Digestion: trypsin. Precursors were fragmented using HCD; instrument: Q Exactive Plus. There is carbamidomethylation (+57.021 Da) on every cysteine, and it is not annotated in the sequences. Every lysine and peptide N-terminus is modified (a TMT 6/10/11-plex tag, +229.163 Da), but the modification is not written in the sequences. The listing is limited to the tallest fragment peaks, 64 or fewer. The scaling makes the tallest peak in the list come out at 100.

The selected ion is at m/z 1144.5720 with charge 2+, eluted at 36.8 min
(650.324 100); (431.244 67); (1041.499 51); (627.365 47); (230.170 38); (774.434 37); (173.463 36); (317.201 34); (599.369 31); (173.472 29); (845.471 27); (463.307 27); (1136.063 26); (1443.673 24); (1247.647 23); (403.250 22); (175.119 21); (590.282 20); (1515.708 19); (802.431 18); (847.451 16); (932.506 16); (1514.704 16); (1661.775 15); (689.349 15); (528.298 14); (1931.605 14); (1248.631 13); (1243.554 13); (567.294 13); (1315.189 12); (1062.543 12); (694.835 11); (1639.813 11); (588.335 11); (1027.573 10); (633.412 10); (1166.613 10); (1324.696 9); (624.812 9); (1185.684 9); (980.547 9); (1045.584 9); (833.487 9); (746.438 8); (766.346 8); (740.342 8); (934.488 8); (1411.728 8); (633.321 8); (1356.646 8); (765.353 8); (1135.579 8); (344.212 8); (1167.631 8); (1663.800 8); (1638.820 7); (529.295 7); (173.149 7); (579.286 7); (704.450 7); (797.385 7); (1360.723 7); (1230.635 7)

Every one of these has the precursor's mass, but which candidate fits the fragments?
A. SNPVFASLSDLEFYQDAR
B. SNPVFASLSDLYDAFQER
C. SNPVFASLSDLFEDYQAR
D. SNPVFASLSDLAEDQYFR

B

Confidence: high
Annotated peaks:
y1: 175.119
cleaved tag: 230.170
b1: 317.201
a2: 403.250
b2: 431.244
b3: 528.298
y4: 579.286
a4: 599.369
b4: 627.365
y5: 650.324
a5: 746.438
y6: 765.353
b5: 774.434
b6: 845.471
b7: 932.506
b8-H2O: 1027.573
y8: 1041.499
b8: 1045.584
p-H2O++: 1135.579
p-NH3++: 1136.063
y10: 1243.554
b10: 1247.647
y11: 1356.646
b11: 1360.723
y12: 1443.673
y13: 1514.704
y13 13C: 1515.708
b13: 1638.820
b13 13C: 1639.813
y14: 1661.775